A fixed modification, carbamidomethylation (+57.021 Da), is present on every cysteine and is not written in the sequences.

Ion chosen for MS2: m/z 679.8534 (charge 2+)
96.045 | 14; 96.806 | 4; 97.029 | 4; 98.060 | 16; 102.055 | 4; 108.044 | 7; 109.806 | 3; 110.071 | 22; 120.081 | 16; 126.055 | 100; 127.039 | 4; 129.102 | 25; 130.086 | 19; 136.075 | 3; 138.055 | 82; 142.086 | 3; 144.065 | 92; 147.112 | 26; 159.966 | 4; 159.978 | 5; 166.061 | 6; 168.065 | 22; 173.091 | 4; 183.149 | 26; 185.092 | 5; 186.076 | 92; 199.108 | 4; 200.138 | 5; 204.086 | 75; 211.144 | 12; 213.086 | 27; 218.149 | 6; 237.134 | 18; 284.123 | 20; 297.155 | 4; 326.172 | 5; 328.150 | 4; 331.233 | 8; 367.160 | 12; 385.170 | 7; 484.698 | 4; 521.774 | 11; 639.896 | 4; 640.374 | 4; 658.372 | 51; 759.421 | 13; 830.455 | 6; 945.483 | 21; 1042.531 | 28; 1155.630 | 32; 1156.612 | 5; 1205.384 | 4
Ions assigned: [(147.11, "y(1) +K"), (218.15, "y(2) +A"), (331.23, "y(3) +L"), (658.37, "y(6) +PTE"), (759.42, "y(7) +T"), (830.46, "y(8) +A"), (945.48, "y(9) +D"), (1042.53, "y(10) +P"), (521.77, "y(10)++"), (211.14, "b(2) +LP"), (326.17, "b(3) +D"), (129.10, "y(1)-H2O"), (130.09, "y(1)-NH3"), (200.14, "y(2)-H2O"), (183.15, "a(2)"), (138.06, "oxonium HexNAc fragment"), (144.07, "oxonium HexNAc fragment"), (168.07, "oxonium HexNAc-2H2O"), (186.08, "oxonium HexNAc-H2O"), (204.09, "oxonium HexNAc"), (1155.63, "Y0"), (173.09, "internal-AT"), (185.09, "internal-PD-CO"), (199.11, "internal-TP"), (213.09, "internal-PD"), (284.12, "internal-PDA"), (328.15, "internal-PTE"), (385.17, "internal-PDAT"), (102.06, "immonium E")]
Top candidate: LPDATPTELAK plus O-linked sugar of composition HexNAc1 (+203.079 Da), site not determined - 90%

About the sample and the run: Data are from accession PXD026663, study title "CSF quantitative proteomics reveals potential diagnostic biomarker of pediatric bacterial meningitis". Derived from Homo sapiens. The proteins underwent trypsin digestion. Mass spectrometer: Q Exactive. Where isotope peaks gave a fragment's charge, it was converted to its singly charged m/z.